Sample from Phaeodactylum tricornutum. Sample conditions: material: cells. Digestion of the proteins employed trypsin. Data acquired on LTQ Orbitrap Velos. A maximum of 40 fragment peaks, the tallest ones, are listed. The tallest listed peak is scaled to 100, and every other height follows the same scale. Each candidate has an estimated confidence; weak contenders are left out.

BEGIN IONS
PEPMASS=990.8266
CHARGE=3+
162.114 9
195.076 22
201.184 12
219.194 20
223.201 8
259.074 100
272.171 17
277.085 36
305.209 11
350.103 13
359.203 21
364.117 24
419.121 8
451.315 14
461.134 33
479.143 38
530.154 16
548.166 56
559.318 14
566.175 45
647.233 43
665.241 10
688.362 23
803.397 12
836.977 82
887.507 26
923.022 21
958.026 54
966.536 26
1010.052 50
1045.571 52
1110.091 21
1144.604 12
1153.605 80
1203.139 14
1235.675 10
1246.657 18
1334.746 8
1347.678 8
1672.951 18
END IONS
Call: [+42.0106]-SM[+15.9949]SDSVSEASSATPLQVK[+304.2054]DESISPR
Reliability: very high, 99%
Mods: acetylation on the N-terminus, oxidation on M2 and an iTRAQ 8-plex tag on K18
Monoisotopic mass: 2969.4442 Da
Precursor error: +4.6 ppm
Share of listed intensity explained: 89%
Cleavages seen: 18 of 24
From protein: Uncharacterized protein (PTTT1_LOCUS17672, A0A8J9S7D4)
Location: 2-26
Neutral mass: 2969.458 Da
Order not shown by the fragments: S1-M2, P14-Q16, K18-D19, S21-I22, P24-R25
Ion assignments:
ion	m/z
b2-H2O	259.074
y2	272.171
b2	277.085
intact tag	305.209
int. M[+15.9949]SD	350.103
y3	359.203
b3	364.117
b4-H2O	461.134
b4	479.143
b5-H2O	548.166
y5	559.318
b5	566.175
b6-H2O	647.233
b6	665.241
y6	688.362
y12++	836.977
y13++	887.507
y14++	923.022
y15-NH3++	958.026
y15++	966.536
y16++	1010.052
y17++	1045.571
y18++	1110.091
y19-H2O++	1144.604
y19++	1153.605
y20++	1203.139
y8	1235.675
y21++	1246.657
y9	1334.746
y23++	1347.678
y12	1672.951